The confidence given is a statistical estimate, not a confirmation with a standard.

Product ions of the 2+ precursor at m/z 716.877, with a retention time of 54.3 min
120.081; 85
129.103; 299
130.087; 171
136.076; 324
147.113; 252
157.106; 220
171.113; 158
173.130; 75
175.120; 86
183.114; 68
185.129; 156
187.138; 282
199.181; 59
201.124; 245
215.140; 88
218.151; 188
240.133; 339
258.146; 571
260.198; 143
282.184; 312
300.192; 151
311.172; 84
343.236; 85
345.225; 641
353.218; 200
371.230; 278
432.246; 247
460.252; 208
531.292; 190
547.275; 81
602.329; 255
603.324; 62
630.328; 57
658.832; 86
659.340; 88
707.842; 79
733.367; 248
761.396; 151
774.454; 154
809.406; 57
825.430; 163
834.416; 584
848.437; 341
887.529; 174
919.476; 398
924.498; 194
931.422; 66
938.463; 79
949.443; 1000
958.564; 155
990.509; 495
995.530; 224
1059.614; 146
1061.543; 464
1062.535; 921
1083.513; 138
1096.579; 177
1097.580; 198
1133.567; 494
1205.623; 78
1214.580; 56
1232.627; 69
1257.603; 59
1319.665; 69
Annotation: 175.120: y1, 345.225: y3, 460.252: y4, 531.292: y5, 602.329: y6, 733.367: y7, 834.416: y8, 949.443: y9, 1062.535: y10, 1133.567: y11, 1232.627: y12, 1319.665: y13, 201.124: b2, 300.192: b3, 371.230: b4, 183.114: b2-H2O, 282.184: b3-H2O, 353.218: b4-H2O, 173.130: a2, 343.236: a4, 171.113: internal VA, 185.129: internal AL, 240.133: internal SVA-H2O, 258.146: internal SVA
Peptide call: ISVALDTMAAN[Deamidated]GLR 0.99
Mods: deamidation on N11 | Elemental formula: C60H105N17O21S | Calculated monoisotopic mass: 1431.7392 Da | Bond coverage: 12 of 13 | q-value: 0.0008 | Protein match: UbiB (ubiB, Q576Q1) | Protein's organism: Brucella abortus | Measured neutral mass: 1431.739 Da | Order not shown by the fragments: G12-L13

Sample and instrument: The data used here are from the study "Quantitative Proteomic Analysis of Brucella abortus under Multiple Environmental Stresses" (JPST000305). organism=Brucella abortus. The sample: strain: 104-M; material: cells. Enzyme used for proteolysis: trypsin. Instrument | Q Exactive.